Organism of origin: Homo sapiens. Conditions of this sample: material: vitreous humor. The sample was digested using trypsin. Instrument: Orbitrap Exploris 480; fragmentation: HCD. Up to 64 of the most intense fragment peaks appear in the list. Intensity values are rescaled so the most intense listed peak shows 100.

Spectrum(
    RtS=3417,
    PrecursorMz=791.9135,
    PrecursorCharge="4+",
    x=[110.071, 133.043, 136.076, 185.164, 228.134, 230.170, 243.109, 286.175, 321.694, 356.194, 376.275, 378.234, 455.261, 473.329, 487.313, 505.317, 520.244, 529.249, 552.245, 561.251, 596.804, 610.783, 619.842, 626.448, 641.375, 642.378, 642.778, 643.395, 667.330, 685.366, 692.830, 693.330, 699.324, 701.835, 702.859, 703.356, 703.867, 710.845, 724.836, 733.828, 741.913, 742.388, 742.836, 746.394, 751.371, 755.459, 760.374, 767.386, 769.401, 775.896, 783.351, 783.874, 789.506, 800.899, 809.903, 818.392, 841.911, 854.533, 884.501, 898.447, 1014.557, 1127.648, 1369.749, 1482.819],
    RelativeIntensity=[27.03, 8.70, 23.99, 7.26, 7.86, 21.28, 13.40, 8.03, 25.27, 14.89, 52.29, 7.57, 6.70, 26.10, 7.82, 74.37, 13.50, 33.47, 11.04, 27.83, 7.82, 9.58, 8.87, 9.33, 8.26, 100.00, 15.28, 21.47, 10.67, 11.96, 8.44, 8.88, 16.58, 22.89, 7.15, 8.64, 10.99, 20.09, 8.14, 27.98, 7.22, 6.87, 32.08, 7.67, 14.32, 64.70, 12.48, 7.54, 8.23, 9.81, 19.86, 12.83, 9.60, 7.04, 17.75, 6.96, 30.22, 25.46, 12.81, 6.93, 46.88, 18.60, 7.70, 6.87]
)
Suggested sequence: (+229.16)-RM(+15.99)P(+15.99)C(+57.02)AEDYLSVVLNQLC(+57.02)VLHEK(+229.16)
How sure: 70%
Peak assignments: 110.071 [immonium H], 133.043 [immonium C(cam)], 136.076 [immonium Y], 228.134 [int LN], 230.170 [intact tag], 243.109 [int NQ], 286.175 [int SVV], 321.694 [y3 2+], 356.194 [int LNQ], 376.275 [y1], 378.234 [y4 2+], 455.261 [int VLNQ], 487.313 [y2-H2O], 505.317 [y2], 552.245 [b7-H2O 2+], 561.251 [b7 2+], 619.842 [y8-NH3 2+], 642.378 [y3], 642.778 [b8 2+], 685.366 [y9 2+], 699.324 [b9 2+], 733.828 [b10-H2O 2+], 741.913 [y10 2+], 742.388 [b4-CH4SO], 742.836 [b10 2+], 755.459 [y4], 783.874 [b11-NH3 2+], 841.911 [b12 2+], 854.533 [y5], 884.501 [y13 2+], 898.447 [b13 2+], 1014.557 [y6], 1127.648 [y7], 1369.749 [y9], 1482.819 [y10]